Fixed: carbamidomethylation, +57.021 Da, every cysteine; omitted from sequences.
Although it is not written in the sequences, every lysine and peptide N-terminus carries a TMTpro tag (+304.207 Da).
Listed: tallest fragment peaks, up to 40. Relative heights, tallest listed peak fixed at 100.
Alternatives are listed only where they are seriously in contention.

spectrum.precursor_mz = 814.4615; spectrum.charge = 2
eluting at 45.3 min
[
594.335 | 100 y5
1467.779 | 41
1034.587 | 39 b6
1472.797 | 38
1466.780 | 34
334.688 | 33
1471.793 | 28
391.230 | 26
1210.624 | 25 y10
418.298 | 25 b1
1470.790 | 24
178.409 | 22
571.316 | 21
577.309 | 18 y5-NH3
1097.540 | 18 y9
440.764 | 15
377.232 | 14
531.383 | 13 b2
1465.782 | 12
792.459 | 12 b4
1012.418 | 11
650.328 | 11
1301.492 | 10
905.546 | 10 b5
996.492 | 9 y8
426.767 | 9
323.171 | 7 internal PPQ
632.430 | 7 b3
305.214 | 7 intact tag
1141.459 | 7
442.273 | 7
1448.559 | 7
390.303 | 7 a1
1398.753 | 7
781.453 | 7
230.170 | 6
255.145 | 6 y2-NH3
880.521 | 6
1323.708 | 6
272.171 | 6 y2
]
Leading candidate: LLTCIEPPQPR
How sure: almost certain
Also possible: -
Mods: only the fixed ones
Theoretical neutral mass: 1626.9088 Da
Bonds covered: 7 of 10
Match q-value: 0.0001
From protein: Serine/threonine-protein phosphatase 6 regulatory subunit 3 (PPP6R3, Q5H9R7)
Residues: 169-179
Taxon: Homo sapiens
Neutral mass: 1626.908 Da

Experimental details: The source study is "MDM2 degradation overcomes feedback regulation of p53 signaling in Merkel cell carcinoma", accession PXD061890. Sample organism: Homo sapiens. Proteins were digested with trypsin. Acquisition: HCD on Orbitrap Fusion Lumos.